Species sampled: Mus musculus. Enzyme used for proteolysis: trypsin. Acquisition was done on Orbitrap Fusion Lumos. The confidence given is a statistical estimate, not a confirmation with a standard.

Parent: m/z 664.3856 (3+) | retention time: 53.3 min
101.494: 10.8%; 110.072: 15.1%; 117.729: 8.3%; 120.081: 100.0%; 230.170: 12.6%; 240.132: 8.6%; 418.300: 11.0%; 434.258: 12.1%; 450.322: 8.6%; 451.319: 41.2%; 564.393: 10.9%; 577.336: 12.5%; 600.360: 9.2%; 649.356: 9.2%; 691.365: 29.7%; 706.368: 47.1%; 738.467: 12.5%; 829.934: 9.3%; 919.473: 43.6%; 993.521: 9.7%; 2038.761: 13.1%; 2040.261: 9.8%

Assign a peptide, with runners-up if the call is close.
  [+304.2071]-ESQGISSLFSSLK[+304.2071] [99%]

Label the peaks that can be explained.
120.081: imm. F
434.258: b1
451.319: y1
564.393: y2
649.356: b3
706.368: b4
738.467: y4
993.521: b7

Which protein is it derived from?
Voltage-gated delayed rectifier potassium channel KCNH1 (Kcnh1, Q60603), residues 342 to 354.

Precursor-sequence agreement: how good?
We calculate m/z 664.3817, so the error is +5.9 ppm.